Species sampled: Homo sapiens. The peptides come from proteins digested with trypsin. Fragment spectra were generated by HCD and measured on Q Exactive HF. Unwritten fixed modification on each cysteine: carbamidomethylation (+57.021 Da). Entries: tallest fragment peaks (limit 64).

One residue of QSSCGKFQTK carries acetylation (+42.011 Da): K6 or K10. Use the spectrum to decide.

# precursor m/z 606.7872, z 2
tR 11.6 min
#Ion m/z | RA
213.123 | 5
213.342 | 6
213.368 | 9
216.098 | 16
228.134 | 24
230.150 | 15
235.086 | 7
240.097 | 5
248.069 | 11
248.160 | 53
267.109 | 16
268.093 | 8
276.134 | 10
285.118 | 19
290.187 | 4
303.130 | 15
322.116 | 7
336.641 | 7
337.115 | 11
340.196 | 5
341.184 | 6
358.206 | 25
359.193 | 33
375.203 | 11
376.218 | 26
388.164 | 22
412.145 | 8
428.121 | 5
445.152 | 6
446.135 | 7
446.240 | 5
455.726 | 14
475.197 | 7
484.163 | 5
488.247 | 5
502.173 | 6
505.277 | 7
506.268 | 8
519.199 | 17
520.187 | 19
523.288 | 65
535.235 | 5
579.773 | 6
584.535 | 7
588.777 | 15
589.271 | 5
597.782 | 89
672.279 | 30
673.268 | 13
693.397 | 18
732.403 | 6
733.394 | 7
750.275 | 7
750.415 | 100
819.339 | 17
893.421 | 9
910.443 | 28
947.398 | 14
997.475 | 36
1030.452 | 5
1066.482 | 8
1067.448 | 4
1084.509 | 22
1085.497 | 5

The site that agrees with y2 at 248.160, y3 at 376.218 and y4 at 523.288 is K6 and not K10. Modification site K6, peptide QSSCGK[+42.0106]FQTK.

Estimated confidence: almost certain, 99%
Assigned peaks: b2 = 216.098, int(GK[+42.0106]) = 228.134, y2-H2O = 230.150, int(SC) = 248.069, y2 = 248.160, int(FQ) = 276.134, b3-H2O = 285.118, b3 = 303.130, b6-H2O 2+ = 336.641, y3-H2O = 358.206, y3-NH3 = 359.193, int(GK[+42.0106]F) = 375.203, y3 = 376.218, int(CGK[+42.0106]) = 388.164, b4-H2O = 445.152, b4-NH3 = 446.135, int(K[+42.0106]FQ) = 446.240, y7 2+ = 455.726, int(SCGK[+42.0106]) = 475.197, b5-H2O = 502.173, y4-H2O = 505.277, b5 = 520.187, y4 = 523.288, int(CGK[+42.0106]F) = 535.235, p-H2O 2+ = 597.782, b6-H2O = 672.279, b6-NH3 = 673.268, y5 = 693.397, y6-H2O = 732.403, y6-NH3 = 733.394, y6 = 750.415, b7-H2O = 819.339, y7-NH3 = 893.421, y7 = 910.443, b8-H2O = 947.398, y8 = 997.475, y9 = 1084.509